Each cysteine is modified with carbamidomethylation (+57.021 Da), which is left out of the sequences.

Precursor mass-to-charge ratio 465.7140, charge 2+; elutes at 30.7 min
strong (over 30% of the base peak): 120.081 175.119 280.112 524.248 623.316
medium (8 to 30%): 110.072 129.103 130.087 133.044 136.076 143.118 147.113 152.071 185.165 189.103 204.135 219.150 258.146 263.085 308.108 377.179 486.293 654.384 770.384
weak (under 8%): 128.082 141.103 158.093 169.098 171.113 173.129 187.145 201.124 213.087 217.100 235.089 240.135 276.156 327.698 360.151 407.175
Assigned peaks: {"y1 +R": 175.119, "y3 +SD": 377.179, "y4 +F": 524.248, "y5 +V": 623.316, "y6 +F": 770.384, "b2 +CF": 308.108, "b3 +V": 407.175, "y1-17": 158.093, "y3-17": 360.151, "a1": 133.044, "a2": 280.112, "immonium F": 120.081}
Putative peptide: CFVFSDR, 99%
Chemical formula: C41H59N11O12S
Precursor mass error: +7.4 ppm
Bonds covered: 5 of 6
Source protein: Adenylosuccinate lyase (ADSL, P30566)
Residues: 27-33
Neutral mass: 929.413 Da
Residues whose order the peaks leave open: S5-D6

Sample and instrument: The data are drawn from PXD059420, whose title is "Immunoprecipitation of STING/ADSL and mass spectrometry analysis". Origin (species): Homo sapiens. Experimental condition: strain: BT-549; material: cells; genotype: Flag-STING expression; treatment: anti-Flag immunoprecipitation. Cleavage enzyme: trypsin. Acquisition details: instrument LTQ Orbitrap Elite, fragmentation HCD.